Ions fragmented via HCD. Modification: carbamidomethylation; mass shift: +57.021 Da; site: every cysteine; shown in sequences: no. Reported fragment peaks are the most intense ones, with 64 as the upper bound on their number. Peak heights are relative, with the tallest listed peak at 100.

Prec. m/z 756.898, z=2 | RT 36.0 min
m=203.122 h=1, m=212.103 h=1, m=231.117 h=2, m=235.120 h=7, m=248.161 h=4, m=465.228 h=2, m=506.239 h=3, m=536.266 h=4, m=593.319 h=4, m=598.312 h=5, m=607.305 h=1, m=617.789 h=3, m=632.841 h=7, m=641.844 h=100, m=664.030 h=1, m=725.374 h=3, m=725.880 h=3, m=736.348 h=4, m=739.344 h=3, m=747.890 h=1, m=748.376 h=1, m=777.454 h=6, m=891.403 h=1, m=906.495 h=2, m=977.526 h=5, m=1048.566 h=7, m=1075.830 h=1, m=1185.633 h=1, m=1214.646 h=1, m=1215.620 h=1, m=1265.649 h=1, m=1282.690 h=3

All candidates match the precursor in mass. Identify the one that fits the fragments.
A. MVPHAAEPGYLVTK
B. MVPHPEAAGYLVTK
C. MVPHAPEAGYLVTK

Which one? A, MVPHAAEPGYLVTK. Matches among the b and y ions: 15 for A, 9 for B and 11 for C.

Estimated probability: 0.99
Ions assigned: 203.122 (a2+), 231.117 (b2+), 235.120 (int(PH)), 248.161 (y2+), 465.228 (b4+), 506.239 (int(PHAAE)), 536.266 (b5+), 593.319 (y11++), 607.305 (b6+), 632.841 (y12-H2O++), 641.844 (y12++), 736.348 (b7+), 747.890 (prec-H2O++), 777.454 (y7+), 906.495 (y8+), 977.526 (y9+), 1048.566 (y10+), 1185.633 (y11+), 1265.649 (b12+), 1282.690 (y12+)